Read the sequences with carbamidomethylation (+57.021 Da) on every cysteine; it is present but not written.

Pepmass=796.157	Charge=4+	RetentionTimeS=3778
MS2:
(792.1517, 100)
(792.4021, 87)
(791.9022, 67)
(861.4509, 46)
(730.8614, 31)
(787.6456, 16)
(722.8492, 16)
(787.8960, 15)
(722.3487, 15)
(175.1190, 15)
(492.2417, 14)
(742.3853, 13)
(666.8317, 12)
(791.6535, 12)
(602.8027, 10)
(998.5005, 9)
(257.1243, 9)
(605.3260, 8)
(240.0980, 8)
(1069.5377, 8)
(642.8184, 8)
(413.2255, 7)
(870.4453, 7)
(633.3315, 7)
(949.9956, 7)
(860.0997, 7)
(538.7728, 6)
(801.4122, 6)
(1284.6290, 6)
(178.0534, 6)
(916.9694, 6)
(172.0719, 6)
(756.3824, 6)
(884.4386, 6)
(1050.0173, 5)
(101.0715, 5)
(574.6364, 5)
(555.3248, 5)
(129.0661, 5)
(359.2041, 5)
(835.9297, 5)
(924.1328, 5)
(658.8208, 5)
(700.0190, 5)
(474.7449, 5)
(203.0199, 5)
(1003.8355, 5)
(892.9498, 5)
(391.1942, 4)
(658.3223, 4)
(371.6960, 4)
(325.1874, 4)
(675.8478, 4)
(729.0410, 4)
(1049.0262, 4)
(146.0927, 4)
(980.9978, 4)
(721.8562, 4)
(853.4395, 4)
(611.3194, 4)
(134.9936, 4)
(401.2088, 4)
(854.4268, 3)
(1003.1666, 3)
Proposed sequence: QQRPGPHFQQQQPLNLSQAQQHITTDR 99%
Mods: none
Monoisotopic mass: 3180.5925 Da
Bond coverage: 19 of 26
Protein's organism: Homo sapiens
Peak annotations: a1 (101.0715); y1 (175.1190); b2-NH3 (240.0980); b2 (257.1243); PLN internal (325.1874); y6(2+) (371.6960); y3 (391.1942); b7(2+) (401.2088); b3 (413.2255); b8(2+) (474.7449); y4 (492.2417); b9(2+) (538.7728); y15(3+) (574.6364); b10(2+) (602.8027); y5 (605.3260); b16(3+) (633.3315); y11(2+) (642.8184); b11-NH3(2+) (658.3223); b11-NH3(2+) isotope (658.8208); b11(2+) (666.8317); b12-H2O(2+) (721.8562); b12-NH3(2+) (722.3487); b12-NH3(2+) isotope (722.8492); b12(2+) (730.8614); y6 (742.3853); y13(2+) (756.3824); p-H2O(4+) (791.6535); p-NH3(4+) (791.9022); p-NH3(4+) isotope (792.1517); p-NH3(4+) 2nd isotope (792.4021); b7 (801.4122); b14(2+) (835.9297); y15(2+) (861.4509); y7 (870.4453); b15-NH3(2+) (884.4386); b15(2+) (892.9498); y16-NH3(2+) (916.9694); y17-NH3(2+) (980.9978); y8 (998.5005); b26(3+) (1003.1666); y9 (1069.5377); y11 (1284.6290)

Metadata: Species of origin: Homo sapiens. U2OS cells expressing lysine-deficient tagged SUMO; SUMO conjugates purified, digested, SUMO-modified peptides enriched and analysed unfractionated and in fractions by nanoLC-MS/MS on a Q Exactive HF. The sample: strain: U2OS; material: cells; method: Q Exactive HF. Protein cleavage by trypsin. Spectra were acquired by HCD fragmentation.